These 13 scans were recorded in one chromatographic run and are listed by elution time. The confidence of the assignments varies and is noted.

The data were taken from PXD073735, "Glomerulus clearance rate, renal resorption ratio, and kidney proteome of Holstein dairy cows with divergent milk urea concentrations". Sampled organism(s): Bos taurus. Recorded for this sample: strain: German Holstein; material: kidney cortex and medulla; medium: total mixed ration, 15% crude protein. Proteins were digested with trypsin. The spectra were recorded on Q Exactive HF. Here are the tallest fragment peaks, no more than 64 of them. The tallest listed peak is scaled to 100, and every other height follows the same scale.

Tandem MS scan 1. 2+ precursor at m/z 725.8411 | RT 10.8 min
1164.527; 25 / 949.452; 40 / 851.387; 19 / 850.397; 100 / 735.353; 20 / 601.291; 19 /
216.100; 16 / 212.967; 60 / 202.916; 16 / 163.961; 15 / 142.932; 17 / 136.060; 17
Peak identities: 735.35 = y8, 850.40 = y9 +N[Deamidated], 949.45 = y10 +V, 1164.53 = y12 +SQ, 601.29 = b7
Shortlist:
1) AGGTSQVN[Deamidated]SSGGTQAK - 85%
Molecular formula: C56H95N19O26
Intensity explained: 56%
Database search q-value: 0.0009
Neutral mass: 1449.668 Da
Residues the ladder does not order: A1-T4, S5-Q6, S9-K16

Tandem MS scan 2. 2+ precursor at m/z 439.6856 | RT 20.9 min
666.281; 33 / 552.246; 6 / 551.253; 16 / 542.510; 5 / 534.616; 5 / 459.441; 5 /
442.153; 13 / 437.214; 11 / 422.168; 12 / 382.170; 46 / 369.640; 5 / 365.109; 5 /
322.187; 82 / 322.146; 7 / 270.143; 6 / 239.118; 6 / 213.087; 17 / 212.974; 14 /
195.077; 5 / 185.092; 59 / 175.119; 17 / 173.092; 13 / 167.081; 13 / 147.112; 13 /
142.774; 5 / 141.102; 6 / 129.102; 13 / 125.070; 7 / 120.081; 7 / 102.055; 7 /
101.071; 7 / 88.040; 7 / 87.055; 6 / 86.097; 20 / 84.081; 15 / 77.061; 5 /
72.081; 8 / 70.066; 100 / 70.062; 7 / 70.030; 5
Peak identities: 175.12 = y1 +R, 322.19 = y2 +F, 437.21 = y3 +D, 551.25 = y4 +N, 666.28 = y5 +N[Deamidated], 382.17 = y6^2 +P, 213.09 = b2 +DP, 442.15 = b4 +N[Deamidated]N, 195.08 = b2-H2O, 88.04 = a1, 185.09 = a2, 70.07 = imm P, 87.06 = imm N, 120.08 = imm F
Shortlist:
1) DPN[Deamidated]NDFR - 75%
2) DPNN[Deamidated]DFR - 25%
The peaks do not settle the modification site.
Neutral mass: 877.357 Da

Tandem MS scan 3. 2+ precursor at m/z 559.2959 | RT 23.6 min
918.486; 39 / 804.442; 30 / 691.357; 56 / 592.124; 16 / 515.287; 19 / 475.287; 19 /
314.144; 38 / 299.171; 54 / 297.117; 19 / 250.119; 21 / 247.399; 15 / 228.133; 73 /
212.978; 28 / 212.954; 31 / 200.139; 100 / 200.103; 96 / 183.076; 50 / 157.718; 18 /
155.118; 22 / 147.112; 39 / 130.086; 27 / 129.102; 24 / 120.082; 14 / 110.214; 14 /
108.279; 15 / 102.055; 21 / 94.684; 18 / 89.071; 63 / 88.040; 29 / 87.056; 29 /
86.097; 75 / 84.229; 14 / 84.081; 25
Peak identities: 147.11 = y1 +K, 475.29 = y5, 691.36 = y7 +SE, 804.44 = y8 +L, 918.49 = y9 +N, 200.10 = b2 +AQ, 314.14 = b3 +N, 129.10 = y1-H2O, 130.09 = y1-NH3, 183.08 = b2-NH3, 297.12 = b3-NH3, 200.14 = internal NL-CO, 228.13 = internal NL, 84.08 = imm K-NH3, 86.10 = imm L/I, 87.06 = imm N, 102.06 = imm E
Shortlist:
1) AQNLSESAAVK - 99%
Molecular formula: C46H80N14O18
Intensity explained: 66%
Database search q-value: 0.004
Neutral mass: 1116.577 Da
Residues the ladder does not order: A1-Q2, S5-E6, S7-V10

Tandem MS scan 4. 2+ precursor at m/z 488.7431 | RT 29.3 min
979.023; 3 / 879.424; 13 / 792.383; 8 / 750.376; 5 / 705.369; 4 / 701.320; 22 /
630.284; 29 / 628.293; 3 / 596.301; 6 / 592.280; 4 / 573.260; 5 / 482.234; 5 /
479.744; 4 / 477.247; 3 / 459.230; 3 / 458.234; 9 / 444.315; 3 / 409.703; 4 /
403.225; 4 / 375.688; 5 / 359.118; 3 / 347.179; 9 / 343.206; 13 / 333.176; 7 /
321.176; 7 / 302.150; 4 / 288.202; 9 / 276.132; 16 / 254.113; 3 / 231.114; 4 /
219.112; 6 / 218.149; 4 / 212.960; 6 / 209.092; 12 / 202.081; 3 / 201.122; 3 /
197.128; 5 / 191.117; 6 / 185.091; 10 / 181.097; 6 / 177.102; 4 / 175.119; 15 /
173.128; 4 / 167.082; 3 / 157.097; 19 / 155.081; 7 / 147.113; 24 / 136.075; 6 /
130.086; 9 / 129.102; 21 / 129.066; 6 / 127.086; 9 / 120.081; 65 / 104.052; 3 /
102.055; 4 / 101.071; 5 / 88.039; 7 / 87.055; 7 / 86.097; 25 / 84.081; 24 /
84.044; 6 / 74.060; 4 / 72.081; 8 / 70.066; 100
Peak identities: 147.11 = y1 +K, 218.15 = y2 +A, 477.25 = y4 +QM, 592.28 = y5 +D, 705.37 = y6 +L, 792.38 = y7 +S, 879.42 = y8 +S, 185.09 = b2 +PS, 628.29 = b6, 129.10 = y1-H2O, 130.09 = y1-NH3, 201.12 = y2-NH3, 167.08 = b2-H2O, 254.11 = b3-H2O, 482.23 = b5-H2O, 157.10 = a2, 479.74 = parent-H2O^2, 70.07 = imm P, 84.04 = imm Q-NH3, 84.08 = imm K-NH3, 86.10 = imm L/I, 88.04 = imm D, 101.07 = imm Q, 104.05 = imm M
Shortlist:
1) PSSLDQMAK - 99%
Molecular formula: C40H69N11O15S
Intensity explained: 47%
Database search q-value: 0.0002
Neutral mass: 975.472 Da
Residues the ladder does not order: none

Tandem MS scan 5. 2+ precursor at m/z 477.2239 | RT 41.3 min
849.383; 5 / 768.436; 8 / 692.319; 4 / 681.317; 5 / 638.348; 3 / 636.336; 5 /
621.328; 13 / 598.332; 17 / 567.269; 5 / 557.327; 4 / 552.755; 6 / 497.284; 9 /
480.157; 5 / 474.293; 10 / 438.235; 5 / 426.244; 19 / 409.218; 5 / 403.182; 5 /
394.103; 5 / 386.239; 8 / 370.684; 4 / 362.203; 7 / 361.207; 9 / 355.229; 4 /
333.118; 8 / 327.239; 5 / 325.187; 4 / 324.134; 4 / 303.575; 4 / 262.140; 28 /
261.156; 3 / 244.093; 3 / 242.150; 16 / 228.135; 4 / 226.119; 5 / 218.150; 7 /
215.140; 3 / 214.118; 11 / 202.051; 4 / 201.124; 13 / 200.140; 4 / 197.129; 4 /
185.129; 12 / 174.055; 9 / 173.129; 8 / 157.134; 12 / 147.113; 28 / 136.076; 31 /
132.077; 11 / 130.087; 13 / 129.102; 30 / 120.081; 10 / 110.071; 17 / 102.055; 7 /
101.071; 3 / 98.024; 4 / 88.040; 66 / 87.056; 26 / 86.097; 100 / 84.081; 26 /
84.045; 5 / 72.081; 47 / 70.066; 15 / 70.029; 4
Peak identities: 147.11 = y1 +K, 262.14 = y2 +D, 361.21 = y3 +V, 474.29 = y4 +L, 621.33 = y5 +M[Oxidation], 333.12 = b2 +NW[Dioxidation], 480.16 = b3 +M[Oxidation], 692.32 = b5 +LV, 129.10 = y1-H2O, 130.09 = y1-NH3, 557.33 = y5-CH4SO, 87.06 = a1, 72.08 = imm V, 84.08 = imm K-NH3, 86.10 = imm L/I, 88.04 = imm D
Shortlist:
1) NW[Dioxidation]M[Oxidation]LVDK - 90%
Molecular formula: C41H64N10O14S
Intensity explained: 53%
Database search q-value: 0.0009
Neutral mass: 952.433 Da
Residues the ladder does not order: N1-W2

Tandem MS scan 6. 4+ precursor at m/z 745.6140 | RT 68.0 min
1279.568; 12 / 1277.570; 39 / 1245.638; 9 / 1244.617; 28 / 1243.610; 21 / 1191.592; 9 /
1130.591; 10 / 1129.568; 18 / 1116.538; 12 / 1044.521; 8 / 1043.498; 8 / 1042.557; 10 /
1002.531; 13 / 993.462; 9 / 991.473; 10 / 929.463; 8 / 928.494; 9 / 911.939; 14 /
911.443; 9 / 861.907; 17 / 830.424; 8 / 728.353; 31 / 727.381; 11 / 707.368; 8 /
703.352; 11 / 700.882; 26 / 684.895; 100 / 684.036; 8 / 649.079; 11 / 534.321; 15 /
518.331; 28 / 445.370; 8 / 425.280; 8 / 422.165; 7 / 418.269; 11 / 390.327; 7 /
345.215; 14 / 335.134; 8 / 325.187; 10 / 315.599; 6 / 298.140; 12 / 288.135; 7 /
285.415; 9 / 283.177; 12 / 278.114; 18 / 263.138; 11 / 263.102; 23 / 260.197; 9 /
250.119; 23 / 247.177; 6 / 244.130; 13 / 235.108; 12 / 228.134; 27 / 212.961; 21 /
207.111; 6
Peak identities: 345.22 = y3 +PTK, 703.35 = y6 +ETQ, 1277.57 = y12, 861.91 = y16^2, 911.44 = y17^2 +V, 1116.54 = y21^2, 278.11 = b2 +NY, 335.13 = b3 +G, 422.17 = b4 +S, 1043.50 = b10, 228.13 = y4-H2O^2, 250.12 = a2, 298.14 = internal PAE, 325.19 = internal PIN, 911.94 = y17^2 iso1
Shortlist:
1) NYGSPINPAELVTDTKPTSSSDETQPTK with an M+2 precursor - 85%
Molecular formula: C126H201N33O50
Intensity explained: 28%
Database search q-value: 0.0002
Neutral mass: 2978.427 Da (M+2 peak)
Residues the ladder does not order: N1-Y2, P5-N7, P8-E10, T13-K16, P17-D22, E23-Q25, P26-K28

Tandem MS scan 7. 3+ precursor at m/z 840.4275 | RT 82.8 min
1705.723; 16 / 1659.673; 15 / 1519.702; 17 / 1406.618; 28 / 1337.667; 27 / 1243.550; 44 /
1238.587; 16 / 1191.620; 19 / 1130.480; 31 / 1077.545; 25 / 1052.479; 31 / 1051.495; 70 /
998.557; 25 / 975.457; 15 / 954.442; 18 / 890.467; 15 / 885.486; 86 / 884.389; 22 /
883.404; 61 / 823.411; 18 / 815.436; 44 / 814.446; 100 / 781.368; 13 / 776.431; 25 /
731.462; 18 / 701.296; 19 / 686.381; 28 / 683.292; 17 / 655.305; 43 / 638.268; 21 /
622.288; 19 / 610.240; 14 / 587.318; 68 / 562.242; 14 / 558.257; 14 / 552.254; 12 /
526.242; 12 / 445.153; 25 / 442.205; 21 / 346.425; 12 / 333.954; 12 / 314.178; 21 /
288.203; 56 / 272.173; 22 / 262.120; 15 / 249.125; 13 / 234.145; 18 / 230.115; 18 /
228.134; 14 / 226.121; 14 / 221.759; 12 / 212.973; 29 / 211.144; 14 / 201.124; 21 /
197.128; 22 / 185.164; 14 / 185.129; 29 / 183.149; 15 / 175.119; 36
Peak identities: 175.12 = y1 +R, 288.20 = y2 +L, 587.32 = y5 +PSD, 686.38 = y6 +V, 814.45 = y8 +GA, 885.49 = y9 +A, 998.56 = y10 +I, 185.13 = b2 +AL, 1130.48 = b11, 1243.55 = b12 +L, 1406.62 = b13 +Y, 1519.70 = b14 +I, 228.13 = internal GAV
Shortlist:
1) ALTPQC[Propionamide]GSGDELYIIAGAVPSDLR with an M+2 precursor - 90%
Molecular formula: C109H177N29O37S
Intensity explained: 37%
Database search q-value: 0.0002
Neutral mass: 2518.261 Da (M+2 peak)
Residues the ladder does not order: A1-L2, T3-E11, G17-A18, P20-D22

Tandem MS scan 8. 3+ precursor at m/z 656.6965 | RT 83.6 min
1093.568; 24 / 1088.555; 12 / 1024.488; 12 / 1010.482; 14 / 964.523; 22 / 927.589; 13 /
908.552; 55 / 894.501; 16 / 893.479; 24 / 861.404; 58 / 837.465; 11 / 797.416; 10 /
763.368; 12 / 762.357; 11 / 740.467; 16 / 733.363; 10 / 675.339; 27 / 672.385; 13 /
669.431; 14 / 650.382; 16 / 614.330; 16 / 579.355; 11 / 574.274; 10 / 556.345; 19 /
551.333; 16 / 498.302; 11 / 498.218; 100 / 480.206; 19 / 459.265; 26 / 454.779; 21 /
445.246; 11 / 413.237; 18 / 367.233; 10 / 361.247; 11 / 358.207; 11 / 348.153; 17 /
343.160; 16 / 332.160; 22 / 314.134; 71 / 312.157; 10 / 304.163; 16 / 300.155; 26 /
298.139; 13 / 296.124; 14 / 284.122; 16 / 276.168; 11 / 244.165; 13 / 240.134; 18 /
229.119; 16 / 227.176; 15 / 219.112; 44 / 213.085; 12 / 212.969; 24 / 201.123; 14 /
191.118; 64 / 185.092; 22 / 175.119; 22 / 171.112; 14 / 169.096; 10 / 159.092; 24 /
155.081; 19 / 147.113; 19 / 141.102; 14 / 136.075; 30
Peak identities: 147.11 = y1 +K, 244.17 = y2 +P, 358.21 = y3 +N, 556.35 = y5 +VV, 669.43 = y6 +I, 740.47 = y7 +A, 908.55 = y9 +PA, 454.78 = y9^2, 332.16 = b2 +W[Dioxidation]L, 445.25 = b3 +I, 762.36 = b6 +STE, 304.16 = a2, 159.09 = imm W
Shortlist:
1) W[Dioxidation]LISTELGQPAAIVVNPK - 90%
Molecular formula: C90H146N22O27
Intensity explained: 19%
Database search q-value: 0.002
Neutral mass: 1967.068 Da
Residues the ladder does not order: W1-L2, S4-E6, L7-Q9, P10-A11

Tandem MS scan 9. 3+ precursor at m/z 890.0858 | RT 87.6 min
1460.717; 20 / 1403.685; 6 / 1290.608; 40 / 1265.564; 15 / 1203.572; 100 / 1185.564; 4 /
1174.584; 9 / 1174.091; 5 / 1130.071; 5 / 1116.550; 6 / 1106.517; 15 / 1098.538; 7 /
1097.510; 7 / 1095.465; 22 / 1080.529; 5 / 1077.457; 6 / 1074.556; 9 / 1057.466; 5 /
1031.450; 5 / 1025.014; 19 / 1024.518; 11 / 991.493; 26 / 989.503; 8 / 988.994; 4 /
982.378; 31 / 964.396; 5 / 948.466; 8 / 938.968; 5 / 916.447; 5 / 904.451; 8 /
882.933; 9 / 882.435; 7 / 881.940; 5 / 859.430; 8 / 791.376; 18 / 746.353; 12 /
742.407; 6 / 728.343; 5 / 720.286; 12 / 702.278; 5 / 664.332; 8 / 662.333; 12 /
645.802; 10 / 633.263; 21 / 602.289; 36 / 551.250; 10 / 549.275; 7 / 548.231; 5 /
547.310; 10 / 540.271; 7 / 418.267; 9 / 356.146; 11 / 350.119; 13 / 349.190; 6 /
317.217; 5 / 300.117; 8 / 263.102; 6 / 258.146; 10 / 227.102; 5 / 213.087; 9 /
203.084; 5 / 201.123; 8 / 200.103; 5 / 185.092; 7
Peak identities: 317.22 = y3 +GIK, 418.27 = y4 +T, 547.31 = y5 +E, 662.33 = y6 +D, 791.38 = y7 +E, 904.45 = y8 +L, 991.49 = y9 +S, 1106.52 = y10 +D, 1203.57 = y11 +P, 602.29 = y11^2, 1290.61 = y12 +S, 645.80 = y12^2, 1403.69 = y13 +L, 1460.72 = y14 +G, 203.08 = b2 +MA, 350.12 = b3 +M[Oxidation], 720.29 = b6 +PSW, 982.38 = b8 +FD, 1095.47 = b9 +I, 1265.56 = b11 +IG, 201.12 = y4-NH3^2, 1185.56 = y11-H2O, 702.28 = b6-H2O, 1077.46 = b9-H2O, 185.09 = internal PS, 213.09 = internal PD, 258.15 = internal GLS, 263.10 = internal FD, 300.12 = internal SPD, 633.26 = internal PSWFD, 746.35 = internal PSWFDI
Shortlist:
1) MAM[Oxidation]PSWFDIIGLSPDSLEDETGIK - 75%
2) M[Oxidation]AMPSWFDIIGLSPDSLEDETGIK - 25%
The peaks do not settle the modification site.
Neutral mass: 2667.236 Da

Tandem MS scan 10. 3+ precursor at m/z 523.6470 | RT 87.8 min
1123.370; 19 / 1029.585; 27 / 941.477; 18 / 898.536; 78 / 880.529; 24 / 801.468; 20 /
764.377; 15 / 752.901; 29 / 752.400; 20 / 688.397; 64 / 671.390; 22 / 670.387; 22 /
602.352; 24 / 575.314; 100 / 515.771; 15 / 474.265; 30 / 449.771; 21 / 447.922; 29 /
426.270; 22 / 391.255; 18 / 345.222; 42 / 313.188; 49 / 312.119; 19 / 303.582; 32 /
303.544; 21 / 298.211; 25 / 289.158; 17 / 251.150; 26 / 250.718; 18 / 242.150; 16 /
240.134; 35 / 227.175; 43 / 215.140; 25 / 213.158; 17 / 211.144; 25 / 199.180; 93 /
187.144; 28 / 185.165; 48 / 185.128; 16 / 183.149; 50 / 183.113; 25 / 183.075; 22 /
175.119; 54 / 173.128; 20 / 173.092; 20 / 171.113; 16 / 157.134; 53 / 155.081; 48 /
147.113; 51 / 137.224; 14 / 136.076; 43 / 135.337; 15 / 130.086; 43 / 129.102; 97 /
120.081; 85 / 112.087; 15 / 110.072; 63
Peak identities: 175.12 = y1 +R, 345.22 = y3 +GI, 474.27 = y4 +E, 575.31 = y5 +T, 688.40 = y6 +L, 898.54 = y8 +PL, 449.77 = y8^2, 1029.59 = y9 +M, 447.92 = y12^3 +ALQ, 227.18 = b2 +LI, 298.21 = b3 +A, 670.39 = b6 +LQM, 880.53 = b8 +PL, 199.18 = a2, 313.19 = internal ALQ, 426.27 = internal IALQ, 112.09 = imm R-NH3, 671.39 = b6 iso1
Shortlist:
1) LIALQMPLLTEGIR with an M+1 precursor - 99%
Molecular formula: C71H126N18O19S
Intensity explained: 39%
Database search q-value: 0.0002
Neutral mass: 1567.919 Da (M+1 peak)
Residues the ladder does not order: L4-Q5, P7-L8, G12-I13

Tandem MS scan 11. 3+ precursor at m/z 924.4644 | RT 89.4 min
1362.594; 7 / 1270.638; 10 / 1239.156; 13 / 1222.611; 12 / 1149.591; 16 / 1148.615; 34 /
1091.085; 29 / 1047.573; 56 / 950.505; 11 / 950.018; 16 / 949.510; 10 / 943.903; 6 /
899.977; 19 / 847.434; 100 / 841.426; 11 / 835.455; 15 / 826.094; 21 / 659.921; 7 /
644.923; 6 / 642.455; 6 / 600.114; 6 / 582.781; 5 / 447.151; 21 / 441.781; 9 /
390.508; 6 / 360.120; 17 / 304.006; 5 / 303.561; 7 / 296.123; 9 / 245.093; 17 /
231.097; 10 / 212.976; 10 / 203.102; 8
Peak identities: 441.78 = y7^2, 835.46 = y14^2, 899.98 = y15^2 +E, 949.51 = y16^2 +V, 1047.57 = y18^2 +PV, 1091.09 = y19^2 +S, 1270.64 = y22^2 +PM[Oxidation]D, 847.43 = y22^3, 231.10 = b2 +TE, 203.10 = a2, 360.12 = internal PM[Oxidation]D, 447.15 = internal PM[Oxidation]DS, 950.02 = y16^2 iso1
Shortlist:
1) TEPM[Oxidation]DSPVVESETLLEDVLRPLER with an M+1 precursor - 85%
Molecular formula: C118H196N30O44S
Intensity explained: 60%
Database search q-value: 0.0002
Neutral mass: 2770.371 Da (M+1 peak)
Residues the ladder does not order: T1-E2, P3-D5, P7-V8, S11-D17, V18-R24

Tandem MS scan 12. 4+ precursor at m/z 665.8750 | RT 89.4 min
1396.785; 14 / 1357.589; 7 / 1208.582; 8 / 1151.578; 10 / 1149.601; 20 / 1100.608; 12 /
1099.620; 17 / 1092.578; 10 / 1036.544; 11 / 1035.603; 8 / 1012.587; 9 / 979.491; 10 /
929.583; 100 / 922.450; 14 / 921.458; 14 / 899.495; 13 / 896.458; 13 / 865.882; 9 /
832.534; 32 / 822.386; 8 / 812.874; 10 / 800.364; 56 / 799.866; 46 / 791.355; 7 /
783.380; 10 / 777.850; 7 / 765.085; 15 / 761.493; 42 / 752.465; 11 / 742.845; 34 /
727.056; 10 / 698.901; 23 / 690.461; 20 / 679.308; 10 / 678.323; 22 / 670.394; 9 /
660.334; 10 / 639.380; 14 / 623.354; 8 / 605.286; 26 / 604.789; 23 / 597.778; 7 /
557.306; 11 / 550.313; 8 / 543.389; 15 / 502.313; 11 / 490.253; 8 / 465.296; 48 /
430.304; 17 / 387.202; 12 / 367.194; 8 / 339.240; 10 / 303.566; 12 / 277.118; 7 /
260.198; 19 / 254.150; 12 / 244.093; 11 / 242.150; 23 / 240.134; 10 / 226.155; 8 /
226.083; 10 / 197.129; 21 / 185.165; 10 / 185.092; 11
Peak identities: 260.20 = y2 +IK, 639.38 = y5 +HEL, 752.47 = y6 +L, 899.50 = y7 +M[Oxidation], 1012.59 = y8 +I, 1099.62 = y9 +S, 550.31 = y9^2, 1396.79 = y12 +PSI, 698.90 = y12^2, 727.06 = y20^3, 1092.58 = b11, 1149.60 = b12 +G
Shortlist:
1) IGPVLSISHGMGIPSISIM[Oxidation]LHELIK with an M+2 precursor - 90%
Molecular formula: C120H204N30O33S2
Intensity explained: 16%
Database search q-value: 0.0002
Neutral mass: 2659.471 Da (M+2 peak)
Residues the ladder does not order: I1-L5, S6-M11, P14-I16, H21-L23, I24-K25

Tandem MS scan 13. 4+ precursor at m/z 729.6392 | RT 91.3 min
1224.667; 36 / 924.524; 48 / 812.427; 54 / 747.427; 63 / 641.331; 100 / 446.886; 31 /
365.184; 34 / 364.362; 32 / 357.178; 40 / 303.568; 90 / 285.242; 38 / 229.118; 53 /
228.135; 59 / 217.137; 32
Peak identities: 365.18 = y3 +AM[Oxidation]K, 641.33 = y5 +YI, 924.52 = y8 +LAV, 1224.67 = y11 +QTA, 228.14 = b2 +LN, 357.18 = b3 +E, 229.12 = internal VE
Shortlist:
1) LNEIVEAANAVISHIDQTALAVYIAM[Oxidation]K with an M+2 precursor - 45%
2) LNEIVEAAN[Deamidated]AVISHIDQTALAVYIAM[Oxidation]K with an M+1 precursor - 15%
The 1 Da shift has two readings: isotope or deamidation.
Neutral mass: 2914.528 Da (M+2 peak)